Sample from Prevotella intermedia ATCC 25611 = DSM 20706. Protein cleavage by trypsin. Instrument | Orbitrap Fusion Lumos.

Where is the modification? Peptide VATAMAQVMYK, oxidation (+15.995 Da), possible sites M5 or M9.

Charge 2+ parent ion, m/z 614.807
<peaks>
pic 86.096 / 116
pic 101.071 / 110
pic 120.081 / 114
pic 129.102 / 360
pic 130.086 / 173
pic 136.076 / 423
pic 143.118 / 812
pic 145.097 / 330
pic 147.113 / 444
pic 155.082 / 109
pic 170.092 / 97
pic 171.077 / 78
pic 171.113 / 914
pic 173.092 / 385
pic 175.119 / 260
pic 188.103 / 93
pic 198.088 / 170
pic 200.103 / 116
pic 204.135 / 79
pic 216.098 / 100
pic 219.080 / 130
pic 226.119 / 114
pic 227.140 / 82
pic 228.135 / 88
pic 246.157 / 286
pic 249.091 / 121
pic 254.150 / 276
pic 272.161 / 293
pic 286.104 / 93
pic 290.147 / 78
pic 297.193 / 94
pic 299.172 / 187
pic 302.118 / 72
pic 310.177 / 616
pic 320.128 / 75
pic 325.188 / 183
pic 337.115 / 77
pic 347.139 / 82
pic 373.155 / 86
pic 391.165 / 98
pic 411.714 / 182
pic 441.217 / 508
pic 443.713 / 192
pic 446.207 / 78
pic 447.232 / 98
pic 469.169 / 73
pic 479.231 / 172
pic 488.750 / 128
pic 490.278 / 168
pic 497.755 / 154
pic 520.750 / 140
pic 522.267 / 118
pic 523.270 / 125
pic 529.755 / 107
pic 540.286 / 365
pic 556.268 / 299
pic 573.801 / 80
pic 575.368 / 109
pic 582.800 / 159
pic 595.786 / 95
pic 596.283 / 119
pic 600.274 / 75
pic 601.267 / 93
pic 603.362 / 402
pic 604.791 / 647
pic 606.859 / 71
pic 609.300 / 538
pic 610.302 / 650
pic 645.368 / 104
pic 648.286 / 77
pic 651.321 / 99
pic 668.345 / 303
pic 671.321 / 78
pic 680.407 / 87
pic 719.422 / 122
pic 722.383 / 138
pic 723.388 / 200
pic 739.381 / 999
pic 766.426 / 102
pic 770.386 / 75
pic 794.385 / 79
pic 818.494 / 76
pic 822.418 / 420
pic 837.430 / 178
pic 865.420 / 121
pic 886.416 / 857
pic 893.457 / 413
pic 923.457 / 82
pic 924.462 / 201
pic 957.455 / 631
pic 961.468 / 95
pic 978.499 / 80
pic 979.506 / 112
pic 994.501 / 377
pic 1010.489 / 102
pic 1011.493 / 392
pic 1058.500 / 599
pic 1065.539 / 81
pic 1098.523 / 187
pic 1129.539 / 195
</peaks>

The observation of y3 at 441.217, y4 at 540.286 and y6 at 739.381 is consistent with M5 and inconsistent with M9. The peptide is VATAM[Oxidation]AQVMYK; the site is M5.

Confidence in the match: 99%
Peak identities: immonium Q (101.071) | y1-18 (129.102) | y1-17 (130.086) | immonium Y (136.076) | a2 (143.118) | int AT-28 (145.097) | y1 (147.113) | int AT-18 (155.082) | b2 (171.113) | int AT (173.092) | int AQ (200.103) | int AM[Oxidation] (219.080) | int QV (228.135) | b3-18 (254.150) | b3 (272.161) | int AQV (299.172) | int TAM[Oxidation]-18 (302.118) | y2 (310.177) | int TAM[Oxidation] (320.128) | b4-18 (325.188) | int M[Oxidation]AQ (347.139) | int ATAM[Oxidation] (391.165) | y7-64(2+) (411.714) | y3 (441.217) | y7(2+) (443.713) | int M[Oxidation]AQV (446.207) | y8-64(2+) (447.232) | y8(2+) (479.231) | y9-64(2+) (497.755) | y9-18(2+) (520.750) | y9(2+) (529.755) | y4 (540.286) | y10-18(2+) (556.268) | y5-17 (651.321) | y5 (668.345) | b7-18 (671.321) | y6 (739.381) | b8-18 (770.386) | y7-64 (822.418) | y7 (886.416) | y8-64 (893.457) | y8 (957.455) | y9-64 (994.501) | y9 (1058.500) | y10-64 (1065.539) | y10 (1129.539)